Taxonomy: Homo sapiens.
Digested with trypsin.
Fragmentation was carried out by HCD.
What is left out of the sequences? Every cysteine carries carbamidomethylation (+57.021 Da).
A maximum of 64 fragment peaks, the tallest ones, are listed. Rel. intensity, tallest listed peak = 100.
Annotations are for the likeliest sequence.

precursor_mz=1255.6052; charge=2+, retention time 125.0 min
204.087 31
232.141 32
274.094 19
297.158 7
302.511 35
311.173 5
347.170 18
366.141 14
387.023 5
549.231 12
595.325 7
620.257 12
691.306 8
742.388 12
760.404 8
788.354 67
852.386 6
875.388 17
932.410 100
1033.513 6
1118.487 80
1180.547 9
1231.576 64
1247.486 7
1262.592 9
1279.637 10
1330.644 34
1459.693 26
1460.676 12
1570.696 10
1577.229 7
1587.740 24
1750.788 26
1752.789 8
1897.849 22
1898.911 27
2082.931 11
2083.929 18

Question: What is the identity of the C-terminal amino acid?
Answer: Arginine (R)

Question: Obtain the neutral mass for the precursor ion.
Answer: 2509.196 Da, which is the difference m/z − 1.00728 multiplied by 2.

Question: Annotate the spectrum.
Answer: 232.141 y(2) | 347.170 y(3) | 549.231 y(5) | 620.257 y(6) | 691.306 y(7) | 788.354 y(8) | 875.388 y(9) | 932.410 y(10) | 1118.487 y(11) | 1231.576 y(12) | 1330.644 y(13) | 1459.693 y(14) | 1587.740 y(15) | 1750.788 y(16) | 1897.849 y(17) | 2082.931 y(19) | 760.404 b(8) | 1180.547 b(11) | 1279.637 b(12) | 1570.696 y(15)-NH3 | 297.158 b(4)-H2O | 595.325 b(7)-H2O | 742.388 b(8)-H2O | 1033.513 b(10)-H2O | 1262.592 b(12)-NH3 | 2083.929 y(19) isotope

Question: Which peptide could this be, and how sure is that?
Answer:
1. VGGTLGQFYQEVLWGSPAASDDGR (very high, 99%)

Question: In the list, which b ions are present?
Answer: b8, b11 and b12.

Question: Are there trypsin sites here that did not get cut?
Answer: Zero.

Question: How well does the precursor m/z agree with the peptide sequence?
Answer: Calculated m/z 1255.6010 implies an error of +3.4 ppm.